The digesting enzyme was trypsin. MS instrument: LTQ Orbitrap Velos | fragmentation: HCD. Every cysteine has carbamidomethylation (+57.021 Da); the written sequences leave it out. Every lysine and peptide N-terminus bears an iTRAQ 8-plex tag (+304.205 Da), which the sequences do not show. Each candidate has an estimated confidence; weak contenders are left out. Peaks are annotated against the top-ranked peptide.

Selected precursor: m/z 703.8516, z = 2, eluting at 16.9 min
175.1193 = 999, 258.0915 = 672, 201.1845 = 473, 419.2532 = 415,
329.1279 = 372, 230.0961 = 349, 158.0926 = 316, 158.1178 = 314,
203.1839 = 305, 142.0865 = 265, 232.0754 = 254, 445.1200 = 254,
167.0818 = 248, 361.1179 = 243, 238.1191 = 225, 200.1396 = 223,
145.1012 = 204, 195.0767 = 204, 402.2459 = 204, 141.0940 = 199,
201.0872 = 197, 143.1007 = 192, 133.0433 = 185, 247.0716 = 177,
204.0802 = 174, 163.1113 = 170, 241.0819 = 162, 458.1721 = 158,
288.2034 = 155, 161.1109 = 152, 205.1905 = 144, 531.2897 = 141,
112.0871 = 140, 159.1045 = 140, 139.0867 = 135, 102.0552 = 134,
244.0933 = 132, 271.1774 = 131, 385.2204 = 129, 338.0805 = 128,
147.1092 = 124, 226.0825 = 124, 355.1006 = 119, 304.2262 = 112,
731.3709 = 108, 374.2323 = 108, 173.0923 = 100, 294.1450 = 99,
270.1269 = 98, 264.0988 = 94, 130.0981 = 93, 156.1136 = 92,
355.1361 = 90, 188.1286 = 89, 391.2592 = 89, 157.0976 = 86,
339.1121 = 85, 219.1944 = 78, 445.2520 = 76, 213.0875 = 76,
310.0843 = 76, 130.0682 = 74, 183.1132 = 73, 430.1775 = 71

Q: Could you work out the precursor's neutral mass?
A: M = (m/z − 1.00728) × 2 = 1405.689 Da.

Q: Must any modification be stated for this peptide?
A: Modifications to report: none.

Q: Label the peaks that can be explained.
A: 175.1193 y1+ | 288.2034 y2+ | 402.2459 y3+ | 531.2897 y4+ | 731.3709 y6+ | 419.2532 b1+ | 158.0926 y1-NH3+ | 271.1774 y2-NH3+ | 385.2204 y3-NH3+ | 391.2592 a1+ | 329.1279 int. PCA | 361.1179 int. CAE | 458.1721 int. PCAE | 102.0552 Imm-E | 112.0871 Imm-R-NH3 | 133.0433 Imm-C(cam)

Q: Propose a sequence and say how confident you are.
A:
1. NPCAEENLR (confidence 0.99)

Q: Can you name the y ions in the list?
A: y1, y2, y3, y4 and y6.